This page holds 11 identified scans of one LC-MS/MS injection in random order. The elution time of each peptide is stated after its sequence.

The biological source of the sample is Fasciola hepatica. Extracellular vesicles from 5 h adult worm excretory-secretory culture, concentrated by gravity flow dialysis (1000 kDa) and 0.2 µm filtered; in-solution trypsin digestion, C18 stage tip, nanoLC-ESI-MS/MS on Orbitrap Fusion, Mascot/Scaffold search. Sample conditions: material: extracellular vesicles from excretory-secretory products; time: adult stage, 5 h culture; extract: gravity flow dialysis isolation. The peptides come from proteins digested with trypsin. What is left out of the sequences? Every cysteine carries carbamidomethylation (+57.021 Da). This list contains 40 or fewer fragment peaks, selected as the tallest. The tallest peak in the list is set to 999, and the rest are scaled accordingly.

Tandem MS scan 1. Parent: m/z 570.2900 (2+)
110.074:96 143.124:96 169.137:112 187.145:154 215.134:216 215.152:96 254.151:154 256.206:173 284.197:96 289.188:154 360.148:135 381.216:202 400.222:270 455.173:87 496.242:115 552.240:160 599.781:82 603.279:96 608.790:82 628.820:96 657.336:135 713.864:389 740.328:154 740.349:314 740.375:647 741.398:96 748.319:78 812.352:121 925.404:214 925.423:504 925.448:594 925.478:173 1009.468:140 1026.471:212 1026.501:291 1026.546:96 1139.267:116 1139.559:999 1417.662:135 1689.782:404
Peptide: ITGQPFDFSK, probability 0.99
Ion assignments:
110.074 96 ?
143.124 96 ?
169.137 112 ?
187.145 154 a2
215.134 216 ?
215.152 96 ?
254.151 154 b3-H2O
256.206 173 ?
284.197 96 ?
289.188 154 ?
360.148 135 ?
381.216 202 y3
400.222 270 b4
455.173 87 ?
496.242 115 y4
552.240 160 ?
599.781 82 ?
603.279 96 ?
608.790 82 ?
628.820 96 ?
657.336 135 ?
713.864 389 ?
740.328 154 ?
740.349 314 ?
740.375 647 y6
741.398 96 ?
748.319 78 ?
812.352 121 ?
925.404 214 ?
925.423 504 ?
925.448 594 y8
925.478 173 ?
1009.468 140 y9-NH3
1026.471 212 ?
1026.501 291 y9
1026.546 96 ?
1139.267 116 ?
1139.559 999 ?
1417.662 135 ?
1689.782 404 ?
RT (min): 69.4

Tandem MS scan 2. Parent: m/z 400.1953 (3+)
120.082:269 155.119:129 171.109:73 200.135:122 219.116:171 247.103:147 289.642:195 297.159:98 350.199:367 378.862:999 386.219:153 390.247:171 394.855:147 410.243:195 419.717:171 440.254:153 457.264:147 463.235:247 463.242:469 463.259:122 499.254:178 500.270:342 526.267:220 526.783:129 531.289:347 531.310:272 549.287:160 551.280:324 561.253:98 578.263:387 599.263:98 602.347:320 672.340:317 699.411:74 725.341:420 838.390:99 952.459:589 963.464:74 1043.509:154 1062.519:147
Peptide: M[Oxidation]VNLFDCKR, probability 0.99
Ion assignments:
120.082 269 immonium F
155.119 129 ?
171.109 73 ?
200.135 122 ?
219.116 171 a2
247.103 147 ?
289.642 195 y4 2+
297.159 98 ?
350.199 367 ?
378.862 999 precursor-CH4SO 3+
386.219 153 ?
390.247 171 ?
394.855 147 ?
410.243 195 ?
419.717 171 y6 2+
440.254 153 ?
457.264 147 ?
463.235 247 ?
463.242 469 y3
463.259 122 ?
499.254 178 ?
500.270 342 ?
526.267 220 y8 2+
526.783 129 ?
531.289 347 ?
531.310 272 ?
549.287 160 ?
551.280 324 ?
561.253 98 y4-NH3
578.263 387 y4
599.263 98 ?
602.347 320 ?
672.340 317 ?
699.411 74 ?
725.341 420 y5
838.390 99 ?
952.459 589 y7
963.464 74 ?
1043.509 154 ?
1062.519 147 ?
RT (min): 49.2

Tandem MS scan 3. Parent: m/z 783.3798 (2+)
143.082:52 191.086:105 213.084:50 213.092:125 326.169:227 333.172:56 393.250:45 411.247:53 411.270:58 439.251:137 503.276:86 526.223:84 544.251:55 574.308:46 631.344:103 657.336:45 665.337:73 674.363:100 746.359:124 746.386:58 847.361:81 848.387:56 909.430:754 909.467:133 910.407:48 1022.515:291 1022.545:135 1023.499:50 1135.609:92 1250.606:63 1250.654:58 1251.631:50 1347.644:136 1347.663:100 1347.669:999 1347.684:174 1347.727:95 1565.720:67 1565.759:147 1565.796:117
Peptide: SMPDLIYDQGIADK, probability 0.99
Ion assignments:
143.082 52 ?
191.086 105 a2
213.084 50 ?
213.092 125 ?
326.169 227 internal PDL
333.172 56 y3
393.250 45 ?
411.247 53 ?
411.270 58 ?
439.251 137 ?
503.276 86 y5
526.223 84 b5-H2O
544.251 55 b5
574.308 46 ?
631.344 103 y6
657.336 45 b6
665.337 73 y12-H2O 2+
674.363 100 ?
746.359 124 y7
746.386 58 ?
847.361 81 ?
848.387 56 ?
909.430 754 y8
909.467 133 ?
910.407 48 ?
1022.515 291 y9
1022.545 135 ?
1023.499 50 ?
1135.609 92 y10
1250.606 63 y11
1250.654 58 ?
1251.631 50 ?
1347.644 136 ?
1347.663 100 ?
1347.669 999 ?
1347.684 174 y12
1347.727 95 ?
1565.720 67 ?
1565.759 147 precursor
1565.796 117 ?
RT (min): 90.8

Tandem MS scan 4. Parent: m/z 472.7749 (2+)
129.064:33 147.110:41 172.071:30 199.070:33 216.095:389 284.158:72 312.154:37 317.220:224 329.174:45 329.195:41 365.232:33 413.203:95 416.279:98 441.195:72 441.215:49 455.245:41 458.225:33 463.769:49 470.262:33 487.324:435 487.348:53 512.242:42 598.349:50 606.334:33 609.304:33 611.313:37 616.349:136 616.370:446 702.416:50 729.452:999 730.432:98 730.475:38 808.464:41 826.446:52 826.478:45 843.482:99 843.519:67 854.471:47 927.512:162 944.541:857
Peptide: TNLEAVGLK, probability 0.99
Ion assignments:
129.064 33 ?
147.110 41 ?
172.071 30 ?
199.070 33 b2-NH3
216.095 389 b2
284.158 72 ?
312.154 37 b3-NH3
317.220 224 y3
329.174 45 ?
329.195 41 ?
365.232 33 y7 2+
413.203 95 ?
416.279 98 y4
441.195 72 b4-NH3
441.215 49 ?
455.245 41 ?
458.225 33 b4
463.769 49 precursor-H2O 2+
470.262 33 ?
487.324 435 y5
487.348 53 ?
512.242 42 b5-NH3
598.349 50 y6-H2O
606.334 33 ?
609.304 33 ?
611.313 37 b6-NH3
616.349 136 ?
616.370 446 y6
702.416 50 ?
729.452 999 y7
730.432 98 ?
730.475 38 ?
808.464 41 ?
826.446 52 ?
826.478 45 y8-NH3
843.482 99 y8
843.519 67 ?
854.471 47 ?
927.512 162 ?
944.541 857 precursor
RT (min): 51.7

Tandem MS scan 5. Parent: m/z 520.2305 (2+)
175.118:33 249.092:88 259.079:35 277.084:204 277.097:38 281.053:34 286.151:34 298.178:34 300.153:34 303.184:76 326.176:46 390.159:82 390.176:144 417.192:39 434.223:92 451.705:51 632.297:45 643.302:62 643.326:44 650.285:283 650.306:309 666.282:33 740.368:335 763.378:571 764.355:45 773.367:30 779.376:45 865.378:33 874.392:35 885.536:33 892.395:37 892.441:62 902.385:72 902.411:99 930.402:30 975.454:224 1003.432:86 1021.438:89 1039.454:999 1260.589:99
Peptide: M[Oxidation]ELESMQR, probability 0.99
Ion assignments:
175.118 33 y1
249.092 88 a2
259.079 35 b2-H2O
277.084 204 b2
277.097 38 ?
281.053 34 ?
286.151 34 y2-NH3
298.178 34 ?
300.153 34 ?
303.184 76 y2
326.176 46 ?
390.159 82 ?
390.176 144 b3
417.192 39 y3-NH3
434.223 92 y3
451.705 51 ?
632.297 45 ?
643.302 62 ?
643.326 44 ?
650.285 283 y5
650.306 309 ?
666.282 33 ?
740.368 335 ?
763.378 571 y6
764.355 45 ?
773.367 30 ?
779.376 45 ?
865.378 33 ?
874.392 35 y7-H2O
885.536 33 ?
892.395 37 ?
892.441 62 ?
902.385 72 ?
902.411 99 ?
930.402 30 ?
975.454 224 ?
1003.432 86 ?
1021.438 89 ?
1039.454 999 precursor
1260.589 99 ?
RT (min): 33.4

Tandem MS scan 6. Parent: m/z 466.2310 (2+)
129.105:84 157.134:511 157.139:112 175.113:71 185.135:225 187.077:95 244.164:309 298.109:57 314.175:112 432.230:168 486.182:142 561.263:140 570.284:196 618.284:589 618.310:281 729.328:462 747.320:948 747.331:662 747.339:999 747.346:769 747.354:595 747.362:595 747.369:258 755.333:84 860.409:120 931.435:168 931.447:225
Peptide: AIEGEGMPK, probability 0.99
Ion assignments:
129.105 84 ?
157.134 511 a2
157.139 112 ?
175.113 71 ?
185.135 225 ?
187.077 95 ?
244.164 309 y2
298.109 57 ?
314.175 112 b3
432.230 168 y4
486.182 142 ?
561.263 140 y5
570.284 196 ?
618.284 589 y6
618.310 281 ?
729.328 462 y7-H2O
747.320 948 ?
747.331 662 y7
747.339 999 ?
747.346 769 ?
747.354 595 ?
747.362 595 ?
747.369 258 ?
755.333 84 ?
860.409 120 y8
931.435 168 ?
931.447 225 precursor
RT (min): 34.5

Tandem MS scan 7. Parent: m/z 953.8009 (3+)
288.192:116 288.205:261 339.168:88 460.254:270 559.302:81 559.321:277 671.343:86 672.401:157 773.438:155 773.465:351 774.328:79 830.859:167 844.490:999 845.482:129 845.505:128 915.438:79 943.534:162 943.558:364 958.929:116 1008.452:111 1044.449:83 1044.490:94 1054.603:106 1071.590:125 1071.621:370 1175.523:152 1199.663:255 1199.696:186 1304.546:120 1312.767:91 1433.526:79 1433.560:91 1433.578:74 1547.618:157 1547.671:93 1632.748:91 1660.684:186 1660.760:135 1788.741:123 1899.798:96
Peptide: ITNDAREDEMEENLQQVATIVGDLR, probability 0.99
Ion assignments:
288.192 116 ?
288.205 261 y2
339.168 88 ?
460.254 270 y4
559.302 81 ?
559.321 277 y5
671.343 86 b6
672.401 157 y6
773.438 155 y7
773.465 351 ?
774.328 79 b13 2+
830.859 167 b14 2+
844.490 999 y8
845.482 129 ?
845.505 128 ?
915.438 79 ?
943.534 162 ?
943.558 364 y9
958.929 116 b16 2+
1008.452 111 b17 2+
1044.449 83 b9
1044.490 94 ?
1054.603 106 y10-NH3
1071.590 125 ?
1071.621 370 y10
1175.523 152 ?
1199.663 255 y11
1199.696 186 ?
1304.546 120 b11
1312.767 91 y12
1433.526 79 ?
1433.560 91 ?
1433.578 74 b12
1547.618 157 b13
1547.671 93 ?
1632.748 91 ?
1660.684 186 b14
1660.760 135 ?
1788.741 123 b15
1899.798 96 b16-NH3
RT (min): 120.7

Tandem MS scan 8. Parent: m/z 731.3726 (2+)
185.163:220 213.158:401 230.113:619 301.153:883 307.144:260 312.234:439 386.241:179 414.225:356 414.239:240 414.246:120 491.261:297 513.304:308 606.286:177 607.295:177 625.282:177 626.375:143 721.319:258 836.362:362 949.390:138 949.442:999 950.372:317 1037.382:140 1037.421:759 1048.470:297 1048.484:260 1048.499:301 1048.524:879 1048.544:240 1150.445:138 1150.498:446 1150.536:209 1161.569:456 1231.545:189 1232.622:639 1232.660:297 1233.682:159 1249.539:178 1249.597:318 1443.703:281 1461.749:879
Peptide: TQAIVIDNGSGVCK, probability 0.99
Ion assignments:
185.163 220 ?
213.158 401 ?
230.113 619 b2
301.153 883 b3
307.144 260 y2
312.234 439 ?
386.241 179 a4
414.225 356 ?
414.239 240 b4
414.246 120 ?
491.261 297 ?
513.304 308 b5
606.286 177 ?
607.295 177 y6
625.282 177 ?
626.375 143 b6
721.319 258 y7
836.362 362 y8
949.390 138 ?
949.442 999 y9
950.372 317 ?
1037.382 140 ?
1037.421 759 ?
1048.470 297 ?
1048.484 260 ?
1048.499 301 y10
1048.524 879 ?
1048.544 240 ?
1150.445 138 ?
1150.498 446 ?
1150.536 209 ?
1161.569 456 ?
1231.545 189 ?
1232.622 639 y12
1232.660 297 ?
1233.682 159 ?
1249.539 178 ?
1249.597 318 ?
1443.703 281 ?
1461.749 879 ?
RT (min): 46.3

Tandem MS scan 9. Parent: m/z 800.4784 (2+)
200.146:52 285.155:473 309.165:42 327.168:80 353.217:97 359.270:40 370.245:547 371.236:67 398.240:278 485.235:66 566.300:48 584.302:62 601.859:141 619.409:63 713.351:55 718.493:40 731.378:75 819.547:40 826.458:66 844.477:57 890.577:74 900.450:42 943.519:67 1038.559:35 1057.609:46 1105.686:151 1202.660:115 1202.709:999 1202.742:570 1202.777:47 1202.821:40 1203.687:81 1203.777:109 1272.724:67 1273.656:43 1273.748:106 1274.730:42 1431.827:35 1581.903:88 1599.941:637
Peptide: LGNIPSQATVFIVLK, probability 0.99
Ion assignments:
200.146 52 ?
285.155 473 b3
309.165 42 ?
327.168 80 ?
353.217 97 ?
359.270 40 y3
370.245 547 a4
371.236 67 ?
398.240 278 b4
485.235 66 internal PSQAT
566.300 48 ?
584.302 62 internal PSQATV
601.859 141 y11 2+
619.409 63 y5
713.351 55 ?
718.493 40 y6
731.378 75 ?
819.547 40 y7
826.458 66 ?
844.477 57 ?
890.577 74 y8
900.450 42 ?
943.519 67 ?
1038.559 35 ?
1057.609 46 ?
1105.686 151 ?
1202.660 115 ?
1202.709 999 y11
1202.742 570 ?
1202.777 47 ?
1202.821 40 ?
1203.687 81 ?
1203.777 109 ?
1272.724 67 ?
1273.656 43 ?
1273.748 106 ?
1274.730 42 ?
1431.827 35 ?
1581.903 88 ?
1599.941 637 precursor
RT (min): 116.7

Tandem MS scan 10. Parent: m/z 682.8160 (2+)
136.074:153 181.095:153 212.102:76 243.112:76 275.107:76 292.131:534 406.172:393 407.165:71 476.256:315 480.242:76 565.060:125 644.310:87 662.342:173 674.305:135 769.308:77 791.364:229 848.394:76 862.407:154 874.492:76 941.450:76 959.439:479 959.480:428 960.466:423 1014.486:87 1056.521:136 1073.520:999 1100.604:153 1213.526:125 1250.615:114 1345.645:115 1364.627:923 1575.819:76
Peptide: YQNPAEADGIMR, probability 0.99
Ion assignments:
136.074 153 immonium Y
181.095 153 ?
212.102 76 ?
243.112 76 internal QN
275.107 76 b2-NH3
292.131 534 b2
406.172 393 b3
407.165 71 ?
476.256 315 y4
480.242 76 y9 2+
565.060 125 ?
644.310 87 y6-H2O
662.342 173 y6
674.305 135 precursor-NH3 2+
769.308 77 ?
791.364 229 y7
848.394 76 ?
862.407 154 y8
874.492 76 ?
941.450 76 y9-H2O
959.439 479 ?
959.480 428 y9
960.466 423 ?
1014.486 87 ?
1056.521 136 ?
1073.520 999 y10
1100.604 153 ?
1213.526 125 ?
1250.615 114 ?
1345.645 115 ?
1364.627 923 precursor
1575.819 76 ?
RT (min): 53.2

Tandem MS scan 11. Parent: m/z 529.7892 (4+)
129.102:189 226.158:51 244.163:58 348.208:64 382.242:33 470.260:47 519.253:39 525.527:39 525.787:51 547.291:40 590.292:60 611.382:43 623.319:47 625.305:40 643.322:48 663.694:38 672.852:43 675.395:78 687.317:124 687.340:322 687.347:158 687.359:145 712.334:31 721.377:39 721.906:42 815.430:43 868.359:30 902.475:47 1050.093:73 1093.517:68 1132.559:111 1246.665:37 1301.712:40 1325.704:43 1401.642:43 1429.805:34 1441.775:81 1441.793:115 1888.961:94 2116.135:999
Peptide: KVAM[Oxidation]TKPVLTESKPAENTR, probability 0.99
Ion assignments:
129.102 189 ?
226.158 51 ?
244.163 58 ?
348.208 64 ?
382.242 33 b4-CH4SO
470.260 47 ?
519.253 39 y4
525.527 39 precursor-NH3 4+
525.787 51 ?
547.291 40 b5
590.292 60 y5
611.382 43 b6-CH4SO
623.319 47 y11 2+
625.305 40 ?
643.322 48 ?
663.694 38 ?
672.852 43 y12 2+
675.395 78 b6
687.317 124 ?
687.340 322 y6
687.347 158 ?
687.359 145 ?
712.334 31 ?
721.377 39 y13 2+
721.906 42 ?
815.430 43 y7
868.359 30 ?
902.475 47 y8
1050.093 73 ?
1093.517 68 ?
1132.559 111 y10
1246.665 37 ?
1301.712 40 b12
1325.704 43 ?
1401.642 43 ?
1429.805 34 b13
1441.775 81 y13
1441.793 115 ?
1888.961 94 y17
2116.135 999 precursor
RT (min): 26.9